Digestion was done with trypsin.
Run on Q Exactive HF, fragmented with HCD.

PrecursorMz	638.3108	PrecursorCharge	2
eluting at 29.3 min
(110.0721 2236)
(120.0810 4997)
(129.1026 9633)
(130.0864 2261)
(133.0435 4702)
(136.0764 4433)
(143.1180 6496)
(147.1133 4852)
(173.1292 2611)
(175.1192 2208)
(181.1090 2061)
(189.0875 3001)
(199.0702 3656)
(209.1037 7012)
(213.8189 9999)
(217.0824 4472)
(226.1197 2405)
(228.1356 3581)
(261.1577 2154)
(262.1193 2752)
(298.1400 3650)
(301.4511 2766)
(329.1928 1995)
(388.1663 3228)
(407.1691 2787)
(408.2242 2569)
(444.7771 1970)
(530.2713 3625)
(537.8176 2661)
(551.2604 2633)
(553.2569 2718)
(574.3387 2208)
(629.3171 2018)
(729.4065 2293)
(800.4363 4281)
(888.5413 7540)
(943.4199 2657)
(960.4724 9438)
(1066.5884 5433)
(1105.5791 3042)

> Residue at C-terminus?
K (lysine).

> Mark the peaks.
- 129.1026: y1-H2O
- 960.4724: y8
- 120.0810: Imm-F
- 147.1133: y1
- 133.0435: Imm-C(cam)
- 217.0824: b2
- 800.4363: y7
- 199.0702: b2-H2O
- 298.1400: b3-H2O
- 530.2713: y9²⁺
- 189.0875: a2
- 408.2242: y3
- 729.4065: y6
- 130.0864: y1-NH3
- 110.0721: Imm-H
- 261.1577: y2

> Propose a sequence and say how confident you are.
DTVC[Carbamidomethyl]AAHIFNK
Probability: 99%

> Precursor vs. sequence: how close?
Referenced to the computed m/z of 638.3112, the error is -0.6 ppm.

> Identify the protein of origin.
Epoxide hydrolase (ephx1, Q7ZVB4), residues 197 to 207.

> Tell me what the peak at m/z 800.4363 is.
The m/z 800.4363 peak is y7, meaning the last 7 residues (AAHIFNK), charge 1+.

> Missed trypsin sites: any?
Zero.